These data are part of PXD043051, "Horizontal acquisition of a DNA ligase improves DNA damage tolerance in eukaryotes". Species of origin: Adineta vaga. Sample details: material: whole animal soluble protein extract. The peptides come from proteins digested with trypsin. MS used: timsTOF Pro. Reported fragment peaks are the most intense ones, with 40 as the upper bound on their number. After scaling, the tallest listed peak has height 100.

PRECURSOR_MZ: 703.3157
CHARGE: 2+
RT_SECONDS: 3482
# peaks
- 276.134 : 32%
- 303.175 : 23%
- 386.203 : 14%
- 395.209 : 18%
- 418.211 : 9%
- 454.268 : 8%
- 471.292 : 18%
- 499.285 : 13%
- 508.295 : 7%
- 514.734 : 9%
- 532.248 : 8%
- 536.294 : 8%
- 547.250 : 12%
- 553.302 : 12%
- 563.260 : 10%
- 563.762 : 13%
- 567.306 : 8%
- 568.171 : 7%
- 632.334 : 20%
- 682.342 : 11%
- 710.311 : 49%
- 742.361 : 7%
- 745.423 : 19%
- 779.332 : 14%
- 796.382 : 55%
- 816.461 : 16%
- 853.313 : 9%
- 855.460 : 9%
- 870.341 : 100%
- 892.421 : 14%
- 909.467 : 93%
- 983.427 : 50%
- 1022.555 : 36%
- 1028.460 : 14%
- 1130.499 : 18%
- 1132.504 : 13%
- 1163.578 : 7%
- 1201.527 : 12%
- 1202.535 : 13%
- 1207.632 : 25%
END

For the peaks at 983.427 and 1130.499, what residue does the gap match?
The observed gap, 147.072, agrees with the residue mass of phenylalanine (F), 147.068.

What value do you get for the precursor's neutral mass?
The value is 1404.617 Da, the product of (m/z − 1.00728) and 2.

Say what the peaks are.
303.175 y2
418.211 y3
547.250 y4
710.311 y5
870.341 y6
983.427 y7
1130.499 y8
1201.527 y9
276.134 b3
536.294 b5
853.313 y6-NH3
508.295 a5
568.171 int(C(+57.02)YED)
1202.535 y9 isotope

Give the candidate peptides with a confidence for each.
GFAFIC(+57.02)YEDQR (0.99)

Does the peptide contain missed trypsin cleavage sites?
No missed sites.

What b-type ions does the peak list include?
b3 and b5.

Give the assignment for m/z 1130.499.
The signal at m/z 1130.499 corresponds to y8, namely the last 8 residues (FICYEDQR), charge 1+.